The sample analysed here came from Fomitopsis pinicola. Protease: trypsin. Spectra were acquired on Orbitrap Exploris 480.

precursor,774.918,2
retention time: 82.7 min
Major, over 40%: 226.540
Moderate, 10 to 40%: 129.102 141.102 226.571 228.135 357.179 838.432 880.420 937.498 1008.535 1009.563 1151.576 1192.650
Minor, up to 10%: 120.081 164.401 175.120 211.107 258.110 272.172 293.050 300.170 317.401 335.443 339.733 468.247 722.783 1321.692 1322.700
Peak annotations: 120.08 (F immonium); 129.10 (y1-H2O); 211.11 (b2-NH3); 228.14 (b2); 357.18 (b3); 468.25 (y4); 838.43 (y7); 937.50 (y8); 1008.54 (y9); 1192.65 (y11); 1321.69 (y12); 1322.70 (y12 13C)
Best match: VQEALAVLQEFSSK [0.90]
Share of listed intensity explained: 35%
Bonds covered: 6 of 13
Protein match: Polyadenylate-binding protein (FOMPIDRAFT_1126356, S8E172)
Measured neutral mass: 1547.821 Da
Order not shown by the fragments: V1-Q2, A4-L5, L8-E10, F11-K14